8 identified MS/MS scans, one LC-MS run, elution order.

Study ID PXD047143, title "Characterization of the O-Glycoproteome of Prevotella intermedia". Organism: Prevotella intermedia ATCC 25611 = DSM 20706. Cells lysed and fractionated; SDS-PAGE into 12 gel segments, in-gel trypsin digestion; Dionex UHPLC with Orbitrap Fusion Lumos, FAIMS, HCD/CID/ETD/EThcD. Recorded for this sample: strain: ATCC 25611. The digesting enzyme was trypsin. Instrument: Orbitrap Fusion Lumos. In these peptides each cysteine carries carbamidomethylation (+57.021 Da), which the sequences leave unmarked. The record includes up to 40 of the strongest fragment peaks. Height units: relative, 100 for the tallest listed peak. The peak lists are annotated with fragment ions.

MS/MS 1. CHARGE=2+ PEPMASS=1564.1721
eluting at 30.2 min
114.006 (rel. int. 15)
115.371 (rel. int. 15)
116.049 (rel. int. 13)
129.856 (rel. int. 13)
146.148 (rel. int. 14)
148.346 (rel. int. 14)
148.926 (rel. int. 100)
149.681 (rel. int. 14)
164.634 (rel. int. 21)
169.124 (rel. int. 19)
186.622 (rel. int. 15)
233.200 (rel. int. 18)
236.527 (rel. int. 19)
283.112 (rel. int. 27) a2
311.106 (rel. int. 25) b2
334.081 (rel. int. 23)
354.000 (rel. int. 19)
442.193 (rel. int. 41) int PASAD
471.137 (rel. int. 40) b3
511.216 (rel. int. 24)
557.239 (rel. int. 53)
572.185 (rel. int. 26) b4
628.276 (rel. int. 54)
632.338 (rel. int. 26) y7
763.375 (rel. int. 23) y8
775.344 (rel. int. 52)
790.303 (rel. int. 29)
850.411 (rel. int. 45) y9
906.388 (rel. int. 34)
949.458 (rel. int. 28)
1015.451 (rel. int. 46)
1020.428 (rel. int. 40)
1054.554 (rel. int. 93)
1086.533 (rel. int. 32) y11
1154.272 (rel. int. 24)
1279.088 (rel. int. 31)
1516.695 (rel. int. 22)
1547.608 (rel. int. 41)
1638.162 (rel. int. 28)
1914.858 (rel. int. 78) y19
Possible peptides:
1. M(+15.99)YCTPASADSIPSSQGQEDHVSMGANAATK (prob. 90%)

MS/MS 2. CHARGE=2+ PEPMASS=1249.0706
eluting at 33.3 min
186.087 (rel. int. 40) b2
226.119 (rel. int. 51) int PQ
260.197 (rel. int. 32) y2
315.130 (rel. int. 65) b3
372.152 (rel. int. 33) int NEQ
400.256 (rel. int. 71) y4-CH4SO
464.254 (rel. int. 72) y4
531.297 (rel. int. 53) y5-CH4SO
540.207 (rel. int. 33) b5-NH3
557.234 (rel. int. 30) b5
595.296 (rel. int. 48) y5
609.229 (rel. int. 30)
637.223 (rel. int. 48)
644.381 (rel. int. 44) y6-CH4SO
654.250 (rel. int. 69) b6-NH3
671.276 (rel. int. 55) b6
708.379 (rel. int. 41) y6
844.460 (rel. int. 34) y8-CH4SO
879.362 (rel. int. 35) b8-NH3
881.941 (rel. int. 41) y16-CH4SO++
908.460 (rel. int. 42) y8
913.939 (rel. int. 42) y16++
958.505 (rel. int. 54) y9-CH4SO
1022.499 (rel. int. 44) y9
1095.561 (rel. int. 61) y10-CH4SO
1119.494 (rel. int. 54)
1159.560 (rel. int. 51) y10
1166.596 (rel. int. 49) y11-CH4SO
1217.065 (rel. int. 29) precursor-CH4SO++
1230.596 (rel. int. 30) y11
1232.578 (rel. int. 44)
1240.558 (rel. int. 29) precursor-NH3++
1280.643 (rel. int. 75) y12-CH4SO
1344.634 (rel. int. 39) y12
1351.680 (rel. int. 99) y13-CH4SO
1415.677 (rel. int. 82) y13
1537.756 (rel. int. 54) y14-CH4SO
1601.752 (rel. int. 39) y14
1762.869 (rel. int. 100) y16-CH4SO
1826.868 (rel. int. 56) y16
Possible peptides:
1. ANEQNNPQWANAHNAELMGM(+15.99)LK (prob. 98%)

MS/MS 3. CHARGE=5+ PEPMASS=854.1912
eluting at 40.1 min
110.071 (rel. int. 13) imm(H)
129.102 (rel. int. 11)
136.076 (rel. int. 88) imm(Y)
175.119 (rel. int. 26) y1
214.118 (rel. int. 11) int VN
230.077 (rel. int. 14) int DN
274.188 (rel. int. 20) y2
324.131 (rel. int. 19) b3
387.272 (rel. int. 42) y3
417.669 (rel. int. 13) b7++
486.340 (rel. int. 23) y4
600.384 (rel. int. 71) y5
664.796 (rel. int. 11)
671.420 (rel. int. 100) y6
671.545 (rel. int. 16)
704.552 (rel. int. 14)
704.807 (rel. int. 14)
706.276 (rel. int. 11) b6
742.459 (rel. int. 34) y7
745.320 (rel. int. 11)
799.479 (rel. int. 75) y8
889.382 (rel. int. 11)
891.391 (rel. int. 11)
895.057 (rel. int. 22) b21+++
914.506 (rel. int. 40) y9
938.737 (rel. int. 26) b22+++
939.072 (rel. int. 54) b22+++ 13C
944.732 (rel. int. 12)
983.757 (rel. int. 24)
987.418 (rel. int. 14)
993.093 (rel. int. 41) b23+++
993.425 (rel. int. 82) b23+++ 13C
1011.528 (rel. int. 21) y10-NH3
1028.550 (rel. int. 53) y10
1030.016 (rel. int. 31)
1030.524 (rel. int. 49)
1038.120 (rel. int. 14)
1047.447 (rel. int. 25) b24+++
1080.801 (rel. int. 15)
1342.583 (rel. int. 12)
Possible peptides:
1. GEHMNHQFYDNEQDKIHQHFFMYYVNDGAANVLVR (prob. 99%)
Protein: Lipoprotein (D2S45_12470, A0A3R8G458)
Position in protein: 120-154

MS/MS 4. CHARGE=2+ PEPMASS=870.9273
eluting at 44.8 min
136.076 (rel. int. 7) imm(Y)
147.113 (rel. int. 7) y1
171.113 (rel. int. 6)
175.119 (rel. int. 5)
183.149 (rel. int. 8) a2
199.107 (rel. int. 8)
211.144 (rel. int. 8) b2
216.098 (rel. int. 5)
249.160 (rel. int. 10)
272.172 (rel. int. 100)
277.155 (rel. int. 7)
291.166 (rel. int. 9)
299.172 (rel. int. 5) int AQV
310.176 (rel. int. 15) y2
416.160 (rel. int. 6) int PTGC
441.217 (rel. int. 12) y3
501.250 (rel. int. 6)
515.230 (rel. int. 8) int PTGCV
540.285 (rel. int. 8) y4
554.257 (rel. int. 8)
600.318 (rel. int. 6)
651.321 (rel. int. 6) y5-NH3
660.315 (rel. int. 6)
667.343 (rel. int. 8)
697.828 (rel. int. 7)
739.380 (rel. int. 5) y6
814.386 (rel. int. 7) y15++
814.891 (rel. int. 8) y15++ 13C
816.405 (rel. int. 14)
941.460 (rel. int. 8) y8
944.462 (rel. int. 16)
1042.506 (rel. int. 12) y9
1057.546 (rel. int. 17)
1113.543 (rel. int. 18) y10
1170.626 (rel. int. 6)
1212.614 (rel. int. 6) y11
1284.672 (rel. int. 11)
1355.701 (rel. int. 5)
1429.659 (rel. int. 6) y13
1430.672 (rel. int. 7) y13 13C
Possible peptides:
1. LPTGCVATAMAQVMYK (prob. 99%)

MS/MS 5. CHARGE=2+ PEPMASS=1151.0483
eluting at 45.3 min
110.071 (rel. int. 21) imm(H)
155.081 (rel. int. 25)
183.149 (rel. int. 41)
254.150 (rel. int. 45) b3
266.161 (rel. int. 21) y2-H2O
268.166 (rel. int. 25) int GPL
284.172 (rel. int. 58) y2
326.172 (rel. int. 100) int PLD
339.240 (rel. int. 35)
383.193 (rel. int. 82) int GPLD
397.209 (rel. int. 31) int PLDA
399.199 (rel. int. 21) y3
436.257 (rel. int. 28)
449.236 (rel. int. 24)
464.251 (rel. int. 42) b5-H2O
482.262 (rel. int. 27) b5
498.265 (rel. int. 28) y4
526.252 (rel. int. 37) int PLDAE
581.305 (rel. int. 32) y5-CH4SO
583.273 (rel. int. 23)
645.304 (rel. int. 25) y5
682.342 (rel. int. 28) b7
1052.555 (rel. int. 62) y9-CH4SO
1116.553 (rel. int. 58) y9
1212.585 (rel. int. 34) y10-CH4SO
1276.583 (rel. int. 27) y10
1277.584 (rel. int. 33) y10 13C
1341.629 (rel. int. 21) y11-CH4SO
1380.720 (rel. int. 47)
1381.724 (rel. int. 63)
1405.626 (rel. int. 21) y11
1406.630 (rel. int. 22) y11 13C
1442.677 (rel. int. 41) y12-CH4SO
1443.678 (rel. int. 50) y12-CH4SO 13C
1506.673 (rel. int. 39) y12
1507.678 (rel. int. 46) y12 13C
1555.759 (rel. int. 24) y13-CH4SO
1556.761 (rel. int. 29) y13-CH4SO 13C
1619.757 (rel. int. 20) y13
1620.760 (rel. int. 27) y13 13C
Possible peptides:
1. VGPLDAELTECPNFLM(+15.99)VDHK (prob. 99%)
Protein: Uncharacterized protein (CUB97_09355, A0A2M8MBF3)
Position in protein: 265-284

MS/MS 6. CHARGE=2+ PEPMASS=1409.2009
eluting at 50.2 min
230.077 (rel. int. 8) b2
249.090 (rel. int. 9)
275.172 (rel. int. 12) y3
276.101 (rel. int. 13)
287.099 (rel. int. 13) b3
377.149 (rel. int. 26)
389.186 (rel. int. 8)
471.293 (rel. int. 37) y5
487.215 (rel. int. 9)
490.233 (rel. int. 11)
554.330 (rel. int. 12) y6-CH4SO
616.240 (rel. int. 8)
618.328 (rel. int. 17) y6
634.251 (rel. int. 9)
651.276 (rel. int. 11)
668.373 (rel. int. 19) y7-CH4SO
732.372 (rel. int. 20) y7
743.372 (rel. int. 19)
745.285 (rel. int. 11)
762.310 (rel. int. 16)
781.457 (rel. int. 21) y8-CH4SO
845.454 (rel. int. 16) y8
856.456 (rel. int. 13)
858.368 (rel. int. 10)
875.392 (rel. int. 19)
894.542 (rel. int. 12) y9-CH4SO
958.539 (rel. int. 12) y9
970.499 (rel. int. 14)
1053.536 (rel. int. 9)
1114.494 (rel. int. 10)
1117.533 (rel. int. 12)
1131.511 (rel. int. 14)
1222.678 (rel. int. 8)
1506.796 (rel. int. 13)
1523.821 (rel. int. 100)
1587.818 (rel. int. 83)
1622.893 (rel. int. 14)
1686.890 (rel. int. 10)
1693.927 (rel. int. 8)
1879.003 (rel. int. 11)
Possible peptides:
1. NDGITM(+15.99)QIGQAVPGFNEALLNM(+15.99)PVGAK (prob. 90%)
Protein: Peptidyl-prolyl cis-trans isomerase (CTM53_05645, A0AAJ3RTX8)
Position in protein: 223-249

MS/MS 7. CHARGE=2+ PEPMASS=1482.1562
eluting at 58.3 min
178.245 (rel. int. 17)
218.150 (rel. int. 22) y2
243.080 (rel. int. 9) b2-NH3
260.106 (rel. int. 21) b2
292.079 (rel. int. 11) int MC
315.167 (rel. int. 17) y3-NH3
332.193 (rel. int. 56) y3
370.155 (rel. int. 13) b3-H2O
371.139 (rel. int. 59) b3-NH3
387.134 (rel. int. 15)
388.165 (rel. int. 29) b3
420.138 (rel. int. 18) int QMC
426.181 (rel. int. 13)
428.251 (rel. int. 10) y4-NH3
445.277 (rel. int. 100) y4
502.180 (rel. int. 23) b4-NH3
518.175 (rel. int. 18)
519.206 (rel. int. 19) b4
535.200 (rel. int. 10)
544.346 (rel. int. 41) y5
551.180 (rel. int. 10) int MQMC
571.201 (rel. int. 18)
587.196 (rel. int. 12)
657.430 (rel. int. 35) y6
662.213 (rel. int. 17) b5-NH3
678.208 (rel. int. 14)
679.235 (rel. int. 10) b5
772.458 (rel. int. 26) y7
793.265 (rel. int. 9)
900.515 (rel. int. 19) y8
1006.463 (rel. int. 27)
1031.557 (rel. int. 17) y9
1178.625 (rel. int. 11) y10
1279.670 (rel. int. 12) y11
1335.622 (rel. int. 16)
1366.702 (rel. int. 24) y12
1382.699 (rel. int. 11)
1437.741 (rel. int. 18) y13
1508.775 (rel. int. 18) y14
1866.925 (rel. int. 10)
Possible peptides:
1. QMQMCMQQNM(+15.99)QAASTFMQDLVLNAK (prob. 90%)
2. QMQMCM(+15.99)QQNMQAASTFMQDLVLNAK (prob. 10%)

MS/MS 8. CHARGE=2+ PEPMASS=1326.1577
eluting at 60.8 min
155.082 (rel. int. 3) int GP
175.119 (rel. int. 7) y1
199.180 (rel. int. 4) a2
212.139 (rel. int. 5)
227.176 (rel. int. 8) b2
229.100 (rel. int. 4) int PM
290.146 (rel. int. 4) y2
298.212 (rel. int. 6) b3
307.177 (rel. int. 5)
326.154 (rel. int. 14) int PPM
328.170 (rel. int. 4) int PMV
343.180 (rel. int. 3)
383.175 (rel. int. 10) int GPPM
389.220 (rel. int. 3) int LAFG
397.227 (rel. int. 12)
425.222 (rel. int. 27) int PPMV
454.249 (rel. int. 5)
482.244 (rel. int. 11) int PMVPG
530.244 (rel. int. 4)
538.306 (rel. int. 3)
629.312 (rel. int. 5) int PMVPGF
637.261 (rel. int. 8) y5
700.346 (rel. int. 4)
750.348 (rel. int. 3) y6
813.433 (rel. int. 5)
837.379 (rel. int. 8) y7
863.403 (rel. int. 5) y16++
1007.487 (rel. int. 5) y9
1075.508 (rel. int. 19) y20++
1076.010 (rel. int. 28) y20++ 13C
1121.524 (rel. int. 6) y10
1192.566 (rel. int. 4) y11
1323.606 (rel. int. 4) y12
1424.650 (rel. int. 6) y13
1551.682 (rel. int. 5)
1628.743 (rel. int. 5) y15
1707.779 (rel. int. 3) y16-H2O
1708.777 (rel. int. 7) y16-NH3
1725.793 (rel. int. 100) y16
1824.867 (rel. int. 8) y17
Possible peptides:
1. ILAFGPPMVPGFTMANGLSISMEDR (prob. 99%)